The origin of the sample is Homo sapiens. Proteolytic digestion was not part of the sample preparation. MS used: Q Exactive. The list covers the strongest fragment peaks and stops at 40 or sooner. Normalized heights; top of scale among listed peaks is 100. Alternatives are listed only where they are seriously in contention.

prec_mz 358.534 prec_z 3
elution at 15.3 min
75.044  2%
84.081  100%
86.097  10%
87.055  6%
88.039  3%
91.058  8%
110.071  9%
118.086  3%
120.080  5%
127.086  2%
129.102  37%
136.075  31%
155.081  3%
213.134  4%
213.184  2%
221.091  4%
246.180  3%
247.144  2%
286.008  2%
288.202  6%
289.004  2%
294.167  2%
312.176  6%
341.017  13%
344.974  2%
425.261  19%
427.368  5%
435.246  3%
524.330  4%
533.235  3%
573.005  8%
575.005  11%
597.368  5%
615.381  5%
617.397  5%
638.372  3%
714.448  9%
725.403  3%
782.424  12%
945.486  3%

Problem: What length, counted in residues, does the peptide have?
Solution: It has 9 residues.

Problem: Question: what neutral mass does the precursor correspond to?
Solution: The expression (m/z − 1.00728) × 3 evaluates to 1072.580 Da.

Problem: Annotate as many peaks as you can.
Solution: y(2) 288.202, y(3) 425.261, y(3) 2+ 213.134, y(4) 524.330, y(5) 638.372, y(6) 725.403, y(7) 782.424, y(8) 945.486, b(5)-NH3 533.235, K-NH3 immonium 84.081, L/I immonium 86.097, N immonium 87.055, H immonium 110.071, Y immonium 136.075

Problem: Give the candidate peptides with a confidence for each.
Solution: KYGSNVHRI
Match probability: 99%

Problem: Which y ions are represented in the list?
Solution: y2, y3, y4, y5, y6, y7 and y8.

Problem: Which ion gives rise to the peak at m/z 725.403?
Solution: The peak at m/z 725.403 comes from y(6), that is, the last 6 residues (SNVHRI), charge 1+.

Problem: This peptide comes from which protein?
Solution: Neurabin-2 (PPP1R9B, Q96SB3), residues 49 to 57.